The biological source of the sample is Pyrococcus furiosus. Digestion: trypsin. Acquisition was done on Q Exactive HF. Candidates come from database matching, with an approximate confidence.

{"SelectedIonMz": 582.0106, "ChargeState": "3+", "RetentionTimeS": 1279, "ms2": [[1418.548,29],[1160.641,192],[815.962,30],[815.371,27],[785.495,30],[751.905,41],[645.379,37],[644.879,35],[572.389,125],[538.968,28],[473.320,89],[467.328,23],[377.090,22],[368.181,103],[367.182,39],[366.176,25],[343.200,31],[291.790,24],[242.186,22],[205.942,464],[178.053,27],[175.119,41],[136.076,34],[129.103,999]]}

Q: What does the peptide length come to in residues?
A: Peptide length = 15 residues.

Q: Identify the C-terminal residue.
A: Lysine, written K.

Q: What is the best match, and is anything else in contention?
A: IKDVKPYDNVVIRGK
Match probability: 99%
Runners-up: none close

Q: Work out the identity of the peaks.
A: [(129.103, "y1-H2O+"), (136.076, "immonium Y"), (242.186, "b2+"), (343.200, "int. KDV"), (473.320, "y4+"), (572.389, "y5+"), (644.879, "y11++"), (645.379, "y11++ isotope"), (751.905, "y13++"), (785.495, "y7+"), (815.962, "y14++"), (1160.641, "y10+")]

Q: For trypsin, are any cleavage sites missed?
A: 2 left uncut: after K2 and R13.

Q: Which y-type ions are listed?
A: y4, y5, y7, y10, y11, y13 and y14.

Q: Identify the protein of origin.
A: tRNA(Ile2) 2-agmatinylcytidine synthetase TiaS (tiaS, A0A5C0XU96), residues 259 to 273.